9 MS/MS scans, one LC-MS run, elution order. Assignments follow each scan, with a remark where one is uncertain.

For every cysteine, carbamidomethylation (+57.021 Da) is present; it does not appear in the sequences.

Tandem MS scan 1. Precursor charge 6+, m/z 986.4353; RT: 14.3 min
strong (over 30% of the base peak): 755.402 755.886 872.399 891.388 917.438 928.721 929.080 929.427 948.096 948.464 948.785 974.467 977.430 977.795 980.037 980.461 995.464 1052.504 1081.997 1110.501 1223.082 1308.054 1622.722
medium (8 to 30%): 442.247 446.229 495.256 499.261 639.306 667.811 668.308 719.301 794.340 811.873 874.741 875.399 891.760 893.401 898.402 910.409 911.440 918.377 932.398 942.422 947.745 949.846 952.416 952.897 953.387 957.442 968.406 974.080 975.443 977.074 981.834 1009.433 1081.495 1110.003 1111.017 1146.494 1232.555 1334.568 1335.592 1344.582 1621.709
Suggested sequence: none found

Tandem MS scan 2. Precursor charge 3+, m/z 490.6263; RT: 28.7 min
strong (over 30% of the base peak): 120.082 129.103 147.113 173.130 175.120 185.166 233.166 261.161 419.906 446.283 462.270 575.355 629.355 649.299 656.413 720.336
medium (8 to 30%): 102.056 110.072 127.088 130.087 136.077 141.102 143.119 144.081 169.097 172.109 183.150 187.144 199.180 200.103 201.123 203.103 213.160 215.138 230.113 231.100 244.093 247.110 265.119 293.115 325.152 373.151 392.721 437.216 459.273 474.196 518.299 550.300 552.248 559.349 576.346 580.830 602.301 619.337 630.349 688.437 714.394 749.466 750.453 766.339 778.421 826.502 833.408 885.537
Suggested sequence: no confident match

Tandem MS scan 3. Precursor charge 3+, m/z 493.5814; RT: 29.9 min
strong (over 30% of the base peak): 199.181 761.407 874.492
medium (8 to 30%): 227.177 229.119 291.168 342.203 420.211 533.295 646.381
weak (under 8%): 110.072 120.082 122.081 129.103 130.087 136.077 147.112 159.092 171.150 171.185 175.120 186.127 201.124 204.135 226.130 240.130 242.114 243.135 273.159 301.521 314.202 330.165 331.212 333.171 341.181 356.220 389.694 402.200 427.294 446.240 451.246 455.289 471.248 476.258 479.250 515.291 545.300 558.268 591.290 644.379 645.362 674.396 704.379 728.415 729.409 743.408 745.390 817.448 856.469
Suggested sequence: no confident match
Several fragments fit a peptide of similar m/z: ILDLIESGK [z=2] - y1 147.11, y2 204.14, b2 227.18, y3 291.17, b3 342.20, y4 420.21, b4 455.29, y5 533.30, y6 646.38, y7 761.41, y8 874.49

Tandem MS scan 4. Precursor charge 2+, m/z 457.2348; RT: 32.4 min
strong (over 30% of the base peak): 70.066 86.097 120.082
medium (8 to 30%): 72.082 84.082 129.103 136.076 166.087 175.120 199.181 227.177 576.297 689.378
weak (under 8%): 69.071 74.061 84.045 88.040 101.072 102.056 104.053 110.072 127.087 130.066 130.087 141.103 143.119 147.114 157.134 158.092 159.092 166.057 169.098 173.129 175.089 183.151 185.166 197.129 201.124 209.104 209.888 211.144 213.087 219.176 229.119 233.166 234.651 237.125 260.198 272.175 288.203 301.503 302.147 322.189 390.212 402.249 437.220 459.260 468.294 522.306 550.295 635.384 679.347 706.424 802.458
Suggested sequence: unknown

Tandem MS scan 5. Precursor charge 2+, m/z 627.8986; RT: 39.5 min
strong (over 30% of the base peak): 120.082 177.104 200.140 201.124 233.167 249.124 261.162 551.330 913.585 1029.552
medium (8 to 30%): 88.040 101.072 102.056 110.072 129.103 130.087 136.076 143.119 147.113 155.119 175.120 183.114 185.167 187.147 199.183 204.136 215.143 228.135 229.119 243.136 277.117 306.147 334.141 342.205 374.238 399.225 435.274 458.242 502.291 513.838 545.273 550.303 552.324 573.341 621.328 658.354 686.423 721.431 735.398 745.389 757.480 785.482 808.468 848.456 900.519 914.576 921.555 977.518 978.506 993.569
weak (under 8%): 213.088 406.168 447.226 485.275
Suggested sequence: VEVAVKQIIAGK [fairly high, 90%]
Marked peaks:
- y1 +K, 147.11
- y2 +G, 204.14
- y10++, 513.84
- b2 +VE, 229.12
- b4 +VA, 399.23
- y1-H2O, 129.10
- y1-NH3, 130.09
- a2, 201.12
- imm Q, 101.07
- imm E, 102.06
Probable second peptide in the scan: NIEDVIAQGIGK [z=2] - b2 228.14, y4 374.24, y6 573.34, y7 686.42, y9 900.52

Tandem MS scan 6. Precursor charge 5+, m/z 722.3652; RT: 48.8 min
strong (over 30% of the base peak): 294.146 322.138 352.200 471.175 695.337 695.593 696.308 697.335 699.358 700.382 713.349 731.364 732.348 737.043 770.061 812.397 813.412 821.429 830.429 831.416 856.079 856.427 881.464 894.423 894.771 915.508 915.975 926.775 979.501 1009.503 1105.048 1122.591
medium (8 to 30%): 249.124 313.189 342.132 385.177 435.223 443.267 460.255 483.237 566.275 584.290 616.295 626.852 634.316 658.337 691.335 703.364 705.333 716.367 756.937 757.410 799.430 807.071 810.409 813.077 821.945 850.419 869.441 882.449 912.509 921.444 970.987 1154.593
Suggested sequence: TIHMTFVPDEEVGGHQGMELFVQRPEFHALR [fairly high, 90%]
Marked peaks:
- y10++, 626.85
- y11++ +F, 700.38
- y12++ +L, 756.94
- y16++, 979.50
- y19++ +GGH, 1105.05
- y19+++, 737.04
- y20++ +V, 1154.59
- y20+++, 770.06
- y21+++ +E, 813.08
- y22+++ +E, 856.08
- y23+++ +D, 894.42
- y24+++ +P, 926.78
- b3 +TIH, 352.20
- b4 +M, 483.24
- b5 +T, 584.29
- b6 +F, 731.36
- b7 +V, 830.43
- y16-NH3++, 970.99
- b5-H2O, 566.28
- b6-H2O, 713.35
- b7-H2O, 812.40
- b12-H2O++, 691.34
- internal TF, 249.12
- internal PDE, 342.13
- internal PDEE, 471.18
- y21+++ isotope, 813.41

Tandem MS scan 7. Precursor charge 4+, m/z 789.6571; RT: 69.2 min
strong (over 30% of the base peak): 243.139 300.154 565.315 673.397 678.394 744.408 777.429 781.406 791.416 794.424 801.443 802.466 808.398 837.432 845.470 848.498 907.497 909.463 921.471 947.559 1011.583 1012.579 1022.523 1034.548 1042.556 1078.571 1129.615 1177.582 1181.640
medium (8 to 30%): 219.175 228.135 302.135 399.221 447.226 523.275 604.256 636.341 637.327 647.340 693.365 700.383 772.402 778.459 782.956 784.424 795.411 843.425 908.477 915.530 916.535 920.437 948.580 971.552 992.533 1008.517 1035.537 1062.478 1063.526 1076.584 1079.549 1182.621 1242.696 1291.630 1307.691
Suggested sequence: LEDSLWVSLTDQHVQLPMAM[+15.9949]TAENLAVK [low, 45%] / LEDSLWVSLTDQHVQLPM[+15.9949]AMTAENLAVK [very low, 15%]
These differ only in where the modification sits.
Marked peaks (best match):
- y6, 673.40
- y8 +TA, 845.47
- y10 +AM[+15.9949], 1063.53
- y12 +PM, 1291.63
- b7, 843.43
- y10-H2O++, 523.28
- y11-NH3, 1177.58
- y12-H2O++, 637.33

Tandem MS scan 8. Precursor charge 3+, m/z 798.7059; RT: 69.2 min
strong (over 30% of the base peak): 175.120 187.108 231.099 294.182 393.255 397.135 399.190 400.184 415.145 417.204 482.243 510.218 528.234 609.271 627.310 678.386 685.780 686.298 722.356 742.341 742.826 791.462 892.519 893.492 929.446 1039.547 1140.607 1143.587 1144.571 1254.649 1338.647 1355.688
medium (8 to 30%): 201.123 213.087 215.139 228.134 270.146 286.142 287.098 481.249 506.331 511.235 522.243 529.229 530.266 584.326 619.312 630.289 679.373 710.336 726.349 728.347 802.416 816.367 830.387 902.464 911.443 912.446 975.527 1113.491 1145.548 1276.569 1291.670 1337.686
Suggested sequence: [-17.0265]-QTDSLVMVNFYNNYISCTNK [fairly high, 90%]
Marked peaks:
- y4, 522.24
- y5 +S, 609.27
- y6 +I, 722.36
- y9 +NNY, 1113.49
- y10 +Y, 1276.57
- b2 +[-17.0265]-QT, 213.09
- b4 +DS, 415.15
- b5 +L, 528.23
- b6 +V, 627.31
- y10-NH3++, 630.29
- b4-H2O, 397.14
- b5-H2O, 510.22

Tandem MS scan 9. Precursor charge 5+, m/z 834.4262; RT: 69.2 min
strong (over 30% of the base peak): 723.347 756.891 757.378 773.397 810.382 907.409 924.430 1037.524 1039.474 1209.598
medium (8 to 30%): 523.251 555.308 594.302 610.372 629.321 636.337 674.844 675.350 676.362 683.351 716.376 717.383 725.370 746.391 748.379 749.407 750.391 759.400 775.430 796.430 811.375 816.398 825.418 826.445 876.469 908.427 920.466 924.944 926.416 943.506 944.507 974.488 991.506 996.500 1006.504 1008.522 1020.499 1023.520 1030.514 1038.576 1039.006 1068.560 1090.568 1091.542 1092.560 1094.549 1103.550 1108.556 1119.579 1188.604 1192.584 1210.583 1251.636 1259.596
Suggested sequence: AALPSHVVTM[+15.9949]LDNFPTNLHPMSQLSAAVTALNSESNFAR [fairly high, 90%]
Marked peaks:
- y5, 594.30
- y6 +E, 723.35
- y7 +S, 810.38
- y8 +N, 924.43
- y9 +L, 1037.52
- y10 +A, 1108.56
- y11 +T, 1209.60
- b10, 1023.52
- b12 +LD, 1251.64
- b13++ +N, 683.35
- b14++ +F, 756.89
- b23++, 1259.60
- y8-NH3, 907.41
- y9-NH3, 1020.50
- y10-NH3, 1091.54
- y11-NH3, 1192.58
- y18-NH3++, 924.94
- y20-NH3++, 1039.01
- b13-NH3++, 674.84
- b14-NH3++, 748.38
- b13-NH3++ isotope, 675.35

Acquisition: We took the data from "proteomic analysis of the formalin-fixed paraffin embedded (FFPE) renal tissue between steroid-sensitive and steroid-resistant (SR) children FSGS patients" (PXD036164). Origin (species): Homo sapiens. Experimental condition: material: kidney biopsy, formalin-fixed paraffin-embedded; clinical group: focal segmental glomerulosclerosis (children). Enzyme used for proteolysis: trypsin. The instrument in this experiment was Q Exactive HF; ions were fragmented by HCD.